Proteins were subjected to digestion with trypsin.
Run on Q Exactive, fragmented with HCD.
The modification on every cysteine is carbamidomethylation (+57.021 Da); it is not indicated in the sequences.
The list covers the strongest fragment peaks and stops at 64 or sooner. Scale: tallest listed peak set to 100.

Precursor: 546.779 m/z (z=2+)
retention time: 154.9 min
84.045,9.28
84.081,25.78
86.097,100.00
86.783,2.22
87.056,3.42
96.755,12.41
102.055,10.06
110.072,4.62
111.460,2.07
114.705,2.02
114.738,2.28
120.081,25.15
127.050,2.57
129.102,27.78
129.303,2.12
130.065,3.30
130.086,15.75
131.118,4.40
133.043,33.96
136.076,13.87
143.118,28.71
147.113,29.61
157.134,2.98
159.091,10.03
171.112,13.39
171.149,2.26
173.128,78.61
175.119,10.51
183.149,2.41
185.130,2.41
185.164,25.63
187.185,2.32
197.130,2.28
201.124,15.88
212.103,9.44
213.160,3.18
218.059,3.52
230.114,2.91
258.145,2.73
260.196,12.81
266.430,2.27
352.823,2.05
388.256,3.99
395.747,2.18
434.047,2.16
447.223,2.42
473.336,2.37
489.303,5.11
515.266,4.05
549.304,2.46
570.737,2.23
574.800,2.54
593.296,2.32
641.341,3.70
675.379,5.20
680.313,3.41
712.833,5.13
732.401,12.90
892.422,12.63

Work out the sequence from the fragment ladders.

The precursor is at m/z 546.779, its charge is 2+, and its neutral mass is 1091.543 Da.

For the y series, read from the C-terminus and start from water plus a proton (19.018):
y1 147.113: +128.095 = K
y2 260.196: +113.083 = L/I
y3 388.256: +128.060 = Q
y4 489.303: +101.047 = T
y5 675.379: +186.076 = W
y6 732.401: +57.022 = G
y7 892.422: +160.021 = C(+57.02)
From: last y ion; to: whole peptide (MH+); difference: 200.13 = a gap (could be L/I + S, or T + V, in either order)

Combined: <gap 200.13>CGWTQLK. These steps give only the mass of each gap. Mass does not tell L from I, so L stands for either.

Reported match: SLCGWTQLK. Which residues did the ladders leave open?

200.13 Da is SL, whose residues add up to 200.116.
Peptide mass: 1091.543 Da (calculated).

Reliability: secure
Fragment matches: 84.045 [imm Q-NH3], 84.081 [imm K-NH3], 86.097 [imm L/I], 129.102 [y1-H2O+], 130.086 [y1-NH3+], 133.043 [imm C(cam)], 147.113 [y1+], 159.091 [imm W], 173.128 [a2+], 201.124 [b2+], 212.103 [internal-TQ-H2O], 218.059 [internal-CG], 230.114 [internal-TQ], 260.196 [y2+], 388.256 [y3+], 489.303 [y4+], 675.379 [y5+], 732.401 [y6+], 892.422 [y7+]